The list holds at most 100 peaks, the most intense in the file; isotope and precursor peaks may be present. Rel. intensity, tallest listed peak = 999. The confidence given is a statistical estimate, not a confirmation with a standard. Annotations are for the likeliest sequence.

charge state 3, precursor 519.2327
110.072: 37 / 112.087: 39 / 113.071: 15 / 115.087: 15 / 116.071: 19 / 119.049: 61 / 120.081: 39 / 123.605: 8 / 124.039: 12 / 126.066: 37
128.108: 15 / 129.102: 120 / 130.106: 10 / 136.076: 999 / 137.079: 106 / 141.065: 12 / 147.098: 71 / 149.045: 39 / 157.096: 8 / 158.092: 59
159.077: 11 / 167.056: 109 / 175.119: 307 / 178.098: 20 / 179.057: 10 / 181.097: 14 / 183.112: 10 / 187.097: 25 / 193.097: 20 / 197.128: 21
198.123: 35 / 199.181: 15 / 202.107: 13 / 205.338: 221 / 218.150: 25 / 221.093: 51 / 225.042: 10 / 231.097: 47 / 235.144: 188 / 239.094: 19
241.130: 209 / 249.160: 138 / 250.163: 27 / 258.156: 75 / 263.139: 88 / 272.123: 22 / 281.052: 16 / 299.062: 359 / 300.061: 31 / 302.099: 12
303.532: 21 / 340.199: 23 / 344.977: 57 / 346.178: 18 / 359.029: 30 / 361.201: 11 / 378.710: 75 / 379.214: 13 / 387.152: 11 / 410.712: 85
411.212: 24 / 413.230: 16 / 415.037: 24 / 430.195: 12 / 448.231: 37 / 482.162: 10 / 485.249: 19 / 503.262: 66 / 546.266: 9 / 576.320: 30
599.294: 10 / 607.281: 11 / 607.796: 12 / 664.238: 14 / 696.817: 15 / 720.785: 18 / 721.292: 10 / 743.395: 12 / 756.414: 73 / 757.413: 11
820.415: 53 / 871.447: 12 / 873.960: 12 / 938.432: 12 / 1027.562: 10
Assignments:
112.087 immonium R-17
136.076 immonium Y
137.079 immonium Y+i
158.092 y1-17
175.119 y1
193.097 a2
221.093 b2
272.123 int(DGV)
302.099 int(GED)
361.201 y2
378.710 y6-64^2
379.214 y6-64^2+i
387.152 int(DGVD)
410.712 y6^2
411.212 y6^2+i
448.231 y3
546.266 y9^2
696.817 y12^2
756.414 y6-64
757.413 y6-64+i
820.415 y6
871.447 y7-64
Top hit: YGEDGVDPM(+15.99)KSWR (very high)
Modified residues: oxidation on M9 | Theoretical neutral mass: 1554.6773 Da | Error: -0.7 ppm | Matched intensity: 43% | Bond coverage: 7 of 12 | Order not shown by the fragments: E3-D4, G5-D7, P8-K10

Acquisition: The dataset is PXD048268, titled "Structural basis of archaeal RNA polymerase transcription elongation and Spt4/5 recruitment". Sample from Pyrococcus furiosus. Conditions of this sample: material: His-tag affinity eluate from cell lysate; genotype: His-tagged rpoD (RNA polymerase subunit D); treatment: pulldown bait: His-tagged RNA polymerase; time: 12 hours growth; medium: half-strength SME with yeast extract, peptone, pyruvate; setting: 95 °C, anaerobic. The digesting enzyme was trypsin. Instrument = Q Exactive HF.